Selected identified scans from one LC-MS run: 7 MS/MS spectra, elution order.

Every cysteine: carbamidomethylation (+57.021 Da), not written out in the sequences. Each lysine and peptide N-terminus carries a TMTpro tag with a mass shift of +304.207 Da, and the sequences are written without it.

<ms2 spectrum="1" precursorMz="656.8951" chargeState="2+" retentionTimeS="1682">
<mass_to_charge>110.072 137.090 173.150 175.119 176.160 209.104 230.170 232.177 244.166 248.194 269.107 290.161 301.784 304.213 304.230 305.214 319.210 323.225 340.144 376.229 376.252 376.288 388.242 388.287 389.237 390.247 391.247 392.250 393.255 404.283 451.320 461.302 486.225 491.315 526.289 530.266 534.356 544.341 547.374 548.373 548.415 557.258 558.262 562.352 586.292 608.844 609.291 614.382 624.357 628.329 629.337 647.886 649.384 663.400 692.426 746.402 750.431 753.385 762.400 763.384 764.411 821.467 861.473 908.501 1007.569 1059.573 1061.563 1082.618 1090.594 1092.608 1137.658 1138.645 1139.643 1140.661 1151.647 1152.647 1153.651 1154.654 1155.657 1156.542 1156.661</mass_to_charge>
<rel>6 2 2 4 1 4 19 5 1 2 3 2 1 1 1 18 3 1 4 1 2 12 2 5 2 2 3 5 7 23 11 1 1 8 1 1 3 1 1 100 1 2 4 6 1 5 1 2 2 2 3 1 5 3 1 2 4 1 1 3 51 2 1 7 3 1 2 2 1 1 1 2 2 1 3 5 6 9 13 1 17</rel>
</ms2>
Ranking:
1) VSASDPK selected as M+1 0.99
Intensity explained: 56% | Measured neutral mass: 1311.776 Da (M+1 peak)
Annotation: y1 451.320, y2 548.373, y3 663.400, y4 750.431, y5 821.467, y6 908.501, b1 404.283, b2 491.315, b3 562.352, b4 649.384, b5 764.411, b3-H2O 544.341, b5-H2O 746.402, a1 376.288, a3 534.356, tag ion 305.214

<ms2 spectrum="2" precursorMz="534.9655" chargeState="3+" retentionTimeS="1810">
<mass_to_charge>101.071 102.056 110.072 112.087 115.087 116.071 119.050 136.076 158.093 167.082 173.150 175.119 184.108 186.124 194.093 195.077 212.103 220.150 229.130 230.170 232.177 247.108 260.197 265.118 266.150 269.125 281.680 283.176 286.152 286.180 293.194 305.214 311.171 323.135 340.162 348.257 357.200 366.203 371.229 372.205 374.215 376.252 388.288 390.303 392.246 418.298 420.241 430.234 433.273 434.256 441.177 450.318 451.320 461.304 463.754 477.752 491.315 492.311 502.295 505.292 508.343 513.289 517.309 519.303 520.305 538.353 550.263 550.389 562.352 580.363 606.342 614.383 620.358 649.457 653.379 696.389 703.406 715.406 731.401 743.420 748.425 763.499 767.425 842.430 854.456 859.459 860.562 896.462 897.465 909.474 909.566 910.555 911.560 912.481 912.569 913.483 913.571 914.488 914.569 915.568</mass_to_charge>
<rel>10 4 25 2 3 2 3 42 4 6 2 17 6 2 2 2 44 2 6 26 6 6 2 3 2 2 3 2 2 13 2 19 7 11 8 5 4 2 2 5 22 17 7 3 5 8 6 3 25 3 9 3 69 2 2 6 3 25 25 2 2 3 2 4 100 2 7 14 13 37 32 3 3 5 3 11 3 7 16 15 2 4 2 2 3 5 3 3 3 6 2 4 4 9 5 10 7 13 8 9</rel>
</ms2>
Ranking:
1) AGSPNQYEK selected as M+1 0.99
Intensity explained: 52% | Measured neutral mass: 1601.875 Da (M+1 peak)
Annotation: y1 451.320, y2 580.363, y3 743.420, b1 376.252, b2 433.273, b3 520.305, b5 731.401, b6 859.459, y2-H2O 562.352, y2-H2O²⁺ 281.680, y4-NH3 854.456, b3-H2O 502.295, b6-NH3 842.430, a1 348.257, a3 492.311, a5 703.406, int(PN-CO) 184.108, int(PN) 212.103, int(PNQ) 340.162, immonium Q 101.071, immonium E 102.056, immonium Y 136.076, tag ion 305.214

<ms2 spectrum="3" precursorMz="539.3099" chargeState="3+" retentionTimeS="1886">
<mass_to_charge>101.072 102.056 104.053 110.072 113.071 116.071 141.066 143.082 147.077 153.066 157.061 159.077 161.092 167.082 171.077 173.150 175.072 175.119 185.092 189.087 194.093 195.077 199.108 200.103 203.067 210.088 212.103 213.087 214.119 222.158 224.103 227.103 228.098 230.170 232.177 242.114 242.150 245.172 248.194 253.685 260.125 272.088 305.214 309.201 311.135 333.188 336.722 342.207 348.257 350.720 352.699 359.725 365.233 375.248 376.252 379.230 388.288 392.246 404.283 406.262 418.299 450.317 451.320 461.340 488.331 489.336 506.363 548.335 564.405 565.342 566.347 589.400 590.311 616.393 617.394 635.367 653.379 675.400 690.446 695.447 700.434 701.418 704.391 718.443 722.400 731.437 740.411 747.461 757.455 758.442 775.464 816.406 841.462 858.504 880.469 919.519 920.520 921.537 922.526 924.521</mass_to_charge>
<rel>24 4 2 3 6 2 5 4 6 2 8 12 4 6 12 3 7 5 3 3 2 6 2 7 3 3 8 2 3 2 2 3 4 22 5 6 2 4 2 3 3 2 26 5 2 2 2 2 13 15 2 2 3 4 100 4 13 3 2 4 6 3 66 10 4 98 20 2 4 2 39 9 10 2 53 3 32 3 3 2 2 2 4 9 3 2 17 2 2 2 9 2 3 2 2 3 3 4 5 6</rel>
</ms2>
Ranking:
1) ALQTGTSSDK 0.99
Intensity explained: 68% | Measured neutral mass: 1614.908 Da | Termini: one end was not made by the enzyme
Annotation: y1 451.320, y2 566.347, y3 653.379, y4 740.411, y5 841.462, b1 376.252, b2 489.336, b3 617.394, b4 718.443, b5 775.464, y2-H2O 548.335, y3-H2O 635.367, y4-H2O 722.400, y6-H2O 880.469, b4-H2O 700.434, b4-NH3 701.418, b5-H2O 757.455, b5-NH3 758.442, b6-H2O 858.504, a1 348.257, a2 461.340, a3 589.400, a4 690.446, int(TG-H2O) 141.066, int(SS-CO) 147.077, int(SS-H2O) 157.061, int(TG) 159.077, int(TS-CO) 161.092, int(TS-H2O) 171.077, int(SS) 175.072, int(TS) 189.087, int(SD) 203.067, int(TGT-H2O) 242.114, int(LQ) 242.150, int(TGT) 260.125, immonium Q 101.072, tag ion 305.214

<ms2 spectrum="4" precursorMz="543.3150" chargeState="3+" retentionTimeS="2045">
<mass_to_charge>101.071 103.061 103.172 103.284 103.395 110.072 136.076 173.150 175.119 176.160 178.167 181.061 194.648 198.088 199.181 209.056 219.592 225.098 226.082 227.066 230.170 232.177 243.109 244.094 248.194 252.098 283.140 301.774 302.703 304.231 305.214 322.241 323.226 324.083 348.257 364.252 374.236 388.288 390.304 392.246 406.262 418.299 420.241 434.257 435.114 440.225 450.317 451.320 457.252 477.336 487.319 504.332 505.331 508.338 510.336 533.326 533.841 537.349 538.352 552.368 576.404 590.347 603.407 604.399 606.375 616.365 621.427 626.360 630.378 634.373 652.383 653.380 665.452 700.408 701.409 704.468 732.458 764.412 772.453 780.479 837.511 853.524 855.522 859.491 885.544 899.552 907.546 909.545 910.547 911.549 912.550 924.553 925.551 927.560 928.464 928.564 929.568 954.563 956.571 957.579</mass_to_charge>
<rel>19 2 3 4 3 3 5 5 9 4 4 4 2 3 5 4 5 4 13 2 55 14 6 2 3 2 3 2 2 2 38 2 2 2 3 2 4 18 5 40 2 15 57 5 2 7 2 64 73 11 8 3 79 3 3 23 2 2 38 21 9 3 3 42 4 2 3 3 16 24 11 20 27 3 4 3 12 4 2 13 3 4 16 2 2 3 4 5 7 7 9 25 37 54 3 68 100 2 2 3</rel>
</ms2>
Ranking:
1) SLVQNQDSK selected as M+1 0.95
Intensity explained: 30% | Measured neutral mass: 1626.923 Da (M+1 peak)
Annotation: y1 451.320, y2 538.352, y3 653.380, b1 392.246, b2 505.331, b3 604.399, b4 732.458, y4-NH3 764.412, b2-H2O 487.319, a1 364.252, a2 477.336, a3 576.404, a4 704.468, immonium Q 101.071, tag ion 305.214

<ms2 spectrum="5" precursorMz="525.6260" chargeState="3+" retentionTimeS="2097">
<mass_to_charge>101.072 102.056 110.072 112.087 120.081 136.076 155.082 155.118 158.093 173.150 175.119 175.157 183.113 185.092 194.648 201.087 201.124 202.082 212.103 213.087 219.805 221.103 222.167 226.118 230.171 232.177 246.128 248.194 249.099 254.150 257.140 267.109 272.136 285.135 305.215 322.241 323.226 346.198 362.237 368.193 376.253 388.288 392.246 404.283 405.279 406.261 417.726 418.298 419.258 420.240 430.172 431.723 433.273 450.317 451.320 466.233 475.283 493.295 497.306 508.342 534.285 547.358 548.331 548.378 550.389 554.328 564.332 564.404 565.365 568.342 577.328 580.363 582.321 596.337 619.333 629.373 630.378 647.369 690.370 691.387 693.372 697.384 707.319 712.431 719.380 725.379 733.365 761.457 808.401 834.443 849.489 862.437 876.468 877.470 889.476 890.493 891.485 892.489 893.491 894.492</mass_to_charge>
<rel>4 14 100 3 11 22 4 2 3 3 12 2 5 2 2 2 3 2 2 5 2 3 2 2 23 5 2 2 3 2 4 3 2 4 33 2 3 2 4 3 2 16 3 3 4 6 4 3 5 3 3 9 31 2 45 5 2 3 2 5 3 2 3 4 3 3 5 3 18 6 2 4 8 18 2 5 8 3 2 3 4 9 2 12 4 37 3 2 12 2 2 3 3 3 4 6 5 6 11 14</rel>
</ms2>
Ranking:
1) QYEHFNK selected as M+1 0.99
Intensity explained: 56% | Measured neutral mass: 1573.856 Da (M+1 peak)
Annotation: y1 451.320, y2 565.365, y3 712.431, y4 849.489, b1 433.273, b2 596.337, b3 725.379, b4 862.437, b4²⁺ 431.723, a1 405.279, a2 568.342, a3 697.384, a4 834.443, int(EH-H2O) 249.099, int(HF-CO) 257.140, int(EH) 267.109, int(HF) 285.135, int(YEH) 430.172, immonium Q 101.072, immonium E 102.056, immonium H 110.072, immonium F 120.081, immonium Y 136.076, tag ion 305.215

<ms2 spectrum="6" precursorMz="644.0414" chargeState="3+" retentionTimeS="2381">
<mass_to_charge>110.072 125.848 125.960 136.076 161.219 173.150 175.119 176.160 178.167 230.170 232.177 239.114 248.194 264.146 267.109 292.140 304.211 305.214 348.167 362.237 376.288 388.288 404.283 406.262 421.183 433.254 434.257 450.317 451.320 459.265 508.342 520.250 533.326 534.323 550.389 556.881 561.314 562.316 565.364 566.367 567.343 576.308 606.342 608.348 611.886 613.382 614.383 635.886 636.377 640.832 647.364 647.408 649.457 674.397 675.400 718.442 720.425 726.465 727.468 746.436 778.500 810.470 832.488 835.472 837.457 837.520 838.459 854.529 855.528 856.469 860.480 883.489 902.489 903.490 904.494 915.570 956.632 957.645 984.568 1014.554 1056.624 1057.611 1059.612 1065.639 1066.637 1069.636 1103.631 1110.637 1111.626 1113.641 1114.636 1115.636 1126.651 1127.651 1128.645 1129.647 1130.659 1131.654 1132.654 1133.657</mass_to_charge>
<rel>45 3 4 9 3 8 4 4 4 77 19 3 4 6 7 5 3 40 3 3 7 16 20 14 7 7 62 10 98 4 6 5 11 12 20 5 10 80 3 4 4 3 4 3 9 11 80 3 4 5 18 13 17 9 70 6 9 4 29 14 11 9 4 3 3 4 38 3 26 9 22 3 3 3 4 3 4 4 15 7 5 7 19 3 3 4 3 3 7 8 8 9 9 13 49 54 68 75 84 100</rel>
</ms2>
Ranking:
1) VENVNPGHEVVK selected as M+1 0.99
Intensity explained: 21% | Protein match: Probable sucrose-phosphatase 2 (SPP2, Q9SJ66) | Measured neutral mass: 1929.102 Da (M+1 peak)
Annotation: y1 451.320, y2 550.389, y3 649.457, y4 778.500, y7 1069.636, b1 404.283, b2 533.326, b3 647.364, b4 746.436, b5 860.480, b7 1014.554, b8²⁺ 576.308, b9²⁺ 640.832, a1 376.288, a4 718.442, a5 832.488, immonium H 110.072, tag ion 305.214

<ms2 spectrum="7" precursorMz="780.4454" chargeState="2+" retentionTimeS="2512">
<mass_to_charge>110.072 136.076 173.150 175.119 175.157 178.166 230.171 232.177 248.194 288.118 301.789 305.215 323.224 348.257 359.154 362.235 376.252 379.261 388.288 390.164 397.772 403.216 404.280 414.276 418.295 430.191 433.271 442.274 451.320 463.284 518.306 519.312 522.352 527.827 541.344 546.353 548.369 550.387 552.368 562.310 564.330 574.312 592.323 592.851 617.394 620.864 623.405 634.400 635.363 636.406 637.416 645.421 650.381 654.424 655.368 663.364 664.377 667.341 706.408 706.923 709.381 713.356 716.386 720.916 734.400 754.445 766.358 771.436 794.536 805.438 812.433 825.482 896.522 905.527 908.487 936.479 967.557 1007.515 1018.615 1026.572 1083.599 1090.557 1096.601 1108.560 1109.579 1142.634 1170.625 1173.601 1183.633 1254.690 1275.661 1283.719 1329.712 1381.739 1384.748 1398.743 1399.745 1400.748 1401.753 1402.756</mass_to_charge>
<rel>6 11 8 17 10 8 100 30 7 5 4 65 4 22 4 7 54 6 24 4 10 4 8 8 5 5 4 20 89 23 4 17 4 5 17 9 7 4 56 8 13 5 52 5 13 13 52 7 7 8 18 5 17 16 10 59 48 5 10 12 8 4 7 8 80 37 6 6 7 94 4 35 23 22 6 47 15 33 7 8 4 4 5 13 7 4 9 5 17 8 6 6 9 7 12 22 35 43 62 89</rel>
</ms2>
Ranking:
1) ASEAAAMATK selected as M+1 0.99
Intensity explained: 49% | Measured neutral mass: 1558.876 Da (M+1 peak)
Annotation: y1 451.320, y2 552.368, y3 623.405, y4 754.445, y5 825.482, y6 896.522, y7 967.557, y8 1096.601, y9 1183.633, b1 376.252, b2 463.284, b3 592.323, b4 663.364, b5 734.400, b6 805.438, b7 936.479, b8 1007.515, b9 1108.560, b3-H2O 574.312, b5-H2O 716.386, b9-H2O 1090.557, a1 348.257, a3 564.330, a5 706.408, a7 908.487, int(SEA) 288.118, int(SEAA) 359.154, tag ion 305.215

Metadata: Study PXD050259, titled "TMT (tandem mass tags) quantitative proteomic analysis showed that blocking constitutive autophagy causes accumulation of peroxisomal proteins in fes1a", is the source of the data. The biological source of the sample is Arabidopsis thaliana. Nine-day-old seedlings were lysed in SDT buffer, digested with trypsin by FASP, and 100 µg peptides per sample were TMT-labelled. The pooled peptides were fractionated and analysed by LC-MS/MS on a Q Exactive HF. The sample: material: seedlings; medium: MS solid medium. The proteins were cleaved with trypsin. Tandem mass spectra were obtained on Q Exactive HF by means of HCD fragmentation.